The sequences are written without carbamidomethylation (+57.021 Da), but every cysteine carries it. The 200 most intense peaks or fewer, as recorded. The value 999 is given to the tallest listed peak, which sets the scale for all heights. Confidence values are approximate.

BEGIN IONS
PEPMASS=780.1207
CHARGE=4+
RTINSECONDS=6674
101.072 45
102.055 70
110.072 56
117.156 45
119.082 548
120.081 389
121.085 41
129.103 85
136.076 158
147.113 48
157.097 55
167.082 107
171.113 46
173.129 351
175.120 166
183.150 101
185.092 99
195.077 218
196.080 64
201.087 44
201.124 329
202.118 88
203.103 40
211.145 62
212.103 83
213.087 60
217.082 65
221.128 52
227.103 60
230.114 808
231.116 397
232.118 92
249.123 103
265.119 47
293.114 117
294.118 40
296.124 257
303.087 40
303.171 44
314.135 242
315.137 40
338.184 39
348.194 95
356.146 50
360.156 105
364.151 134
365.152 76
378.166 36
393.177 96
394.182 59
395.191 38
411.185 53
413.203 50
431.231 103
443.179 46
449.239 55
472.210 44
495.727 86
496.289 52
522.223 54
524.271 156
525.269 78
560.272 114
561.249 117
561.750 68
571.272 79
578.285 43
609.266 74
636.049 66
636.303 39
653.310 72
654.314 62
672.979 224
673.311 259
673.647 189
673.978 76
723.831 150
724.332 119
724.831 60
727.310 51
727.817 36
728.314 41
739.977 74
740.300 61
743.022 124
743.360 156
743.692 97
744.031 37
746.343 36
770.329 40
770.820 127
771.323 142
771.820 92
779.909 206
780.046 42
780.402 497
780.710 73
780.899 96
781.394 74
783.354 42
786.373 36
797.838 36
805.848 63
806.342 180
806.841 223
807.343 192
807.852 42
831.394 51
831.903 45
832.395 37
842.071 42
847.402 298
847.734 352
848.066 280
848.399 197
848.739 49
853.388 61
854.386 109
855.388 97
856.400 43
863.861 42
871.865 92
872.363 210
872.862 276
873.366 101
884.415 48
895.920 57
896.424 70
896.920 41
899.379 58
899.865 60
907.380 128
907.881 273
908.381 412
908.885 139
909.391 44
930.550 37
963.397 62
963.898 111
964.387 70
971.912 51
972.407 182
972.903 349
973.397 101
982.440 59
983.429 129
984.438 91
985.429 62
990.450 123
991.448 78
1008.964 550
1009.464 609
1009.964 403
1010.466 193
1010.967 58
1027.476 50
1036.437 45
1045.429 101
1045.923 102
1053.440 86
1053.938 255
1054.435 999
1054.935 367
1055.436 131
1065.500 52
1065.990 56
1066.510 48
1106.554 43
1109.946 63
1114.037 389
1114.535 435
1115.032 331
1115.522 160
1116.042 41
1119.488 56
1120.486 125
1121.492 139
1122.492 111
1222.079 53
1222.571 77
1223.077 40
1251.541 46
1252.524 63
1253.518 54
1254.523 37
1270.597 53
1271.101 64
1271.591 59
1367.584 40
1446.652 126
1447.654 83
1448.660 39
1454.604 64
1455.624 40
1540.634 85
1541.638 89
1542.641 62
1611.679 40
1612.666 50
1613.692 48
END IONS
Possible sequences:
1) SLFTEPSEPLPEESKPVEMPFHHCHR: confident
Modifications: only the fixed ones; Mass error: +1.7 ppm; Matched intensity: 41%; Measured neutral mass: 3116.454 Da; Residues whose order the peaks leave open: S1-L2, S7-E8, P11-E12, S14-K15, P16-E18, P20-H22, C24-H25
Peak annotations: y1+ at 175.12, y3+ at 472.21, y4+ at 609.27, y7+ at 990.45, y7++ at 495.73, y8+ at 1121.49, y8++ at 561.25, y11+ at 1446.65, y11++ at 723.83, y13++ at 831.39, y14++ at 895.92, y16++ at 1008.96, y16+++ at 672.98, y17++ at 1065.50, y18++ at 1114.04, y18+++ at 743.02, y20++ at 1222.08, y21++ at 1270.60, y21+++ at 847.40, b2+ at 201.12, b3+ at 348.19, b4+ at 449.24, b5+ at 578.29, b4-H2O+ at 431.23, b5-H2O+ at 560.27, a2+ at 173.13, int. EPS-H2O at 296.12, int. EPS at 314.14, int. PEE at 356.15, int. FTE-H2O at 360.16, int. FTE at 378.17, int. PSEP at 411.19, int. EPSE at 443.18, int. PSEPL at 524.27, int. PEESK at 571.27, imm. E at 102.06, imm. H at 110.07, imm. F at 120.08, imm. F 13C at 121.09, int. EPS 13C at 315.14, y8++ 13C at 561.75, y16+++ 13C at 673.31, y16+++ 13C2 at 673.65, y16+++ 13C3 at 673.98, y11++ 13C at 724.33, y11++ 13C2 at 724.83, y18+++ 13C at 743.36, y18+++ 13C2 at 743.69, y18+++ 13C3 at 744.03, y13++ 13C at 831.90, y21+++ 13C at 847.73, y21+++ 13C2 at 848.07, y21+++ 13C3 at 848.40, y14++ 13C at 896.42, y14++ 13C2 at 896.92, y7+ 13C at 991.45, y16++ 13C at 1009.46, y16++ 13C2 at 1009.96, y16++ 13C3 at 1010.47, y18++ 13C at 1114.54, y18++ 13C2 at 1115.03, y8+ 13C at 1122.49, y20++ 13C at 1222.57, y20++ 13C2 at 1223.08, y21++ 13C at 1271.10, y11+ 13C at 1447.65, y11+ 13C2 at 1448.66

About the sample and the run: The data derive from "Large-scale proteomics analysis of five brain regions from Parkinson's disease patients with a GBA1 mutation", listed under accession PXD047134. Organism of origin: Homo sapiens. Conditions of this sample: material: brain tissue; clinical group: idiopathic Parkinson's disease. Proteins were digested with trypsin. Instrument used: Q Exactive HF. Fragmentation used: HCD.